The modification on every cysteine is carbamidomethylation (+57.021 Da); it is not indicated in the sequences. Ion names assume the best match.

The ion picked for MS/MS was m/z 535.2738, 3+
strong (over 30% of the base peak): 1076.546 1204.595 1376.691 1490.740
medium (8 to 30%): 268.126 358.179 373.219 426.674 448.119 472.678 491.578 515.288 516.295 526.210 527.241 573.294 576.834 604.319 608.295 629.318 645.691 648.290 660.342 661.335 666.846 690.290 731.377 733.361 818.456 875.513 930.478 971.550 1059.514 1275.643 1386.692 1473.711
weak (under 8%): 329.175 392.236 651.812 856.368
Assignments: y5 = 515.288, b11++ = 629.318, y7 = 818.456, y8-NH3 = 930.478, y9-NH3 = 1059.514, y9 = 1076.546, y10 = 1204.595, y11 = 1275.643, y12 = 1376.691, y13-NH3 = 1473.711, y13 = 1490.740
Proposed sequence: INTAQEEFRPAATR
ID confidence: almost certain, 99%
Mods: none
Elemental formula: C68H110N22O23
Monoisotopic mass: 1602.8114 Da
Precursor mass error: -7.4 ppm
Matched intensity: 55%
Backbone bonds with an ion: 8 of 13
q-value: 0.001
From protein: Dynein axonemal heavy chain 8 (Dnah8, Q91XQ0)
Protein positions: 3915-3928
Organism: Mus musculus

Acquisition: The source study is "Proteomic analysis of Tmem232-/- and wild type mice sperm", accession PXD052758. Organism(s): Mus musculus. Protein digestion was performed with trypsin. MS/MS acquired on timsTOF Pro. Charge deconvolution was applied to those fragments whose charge was readable.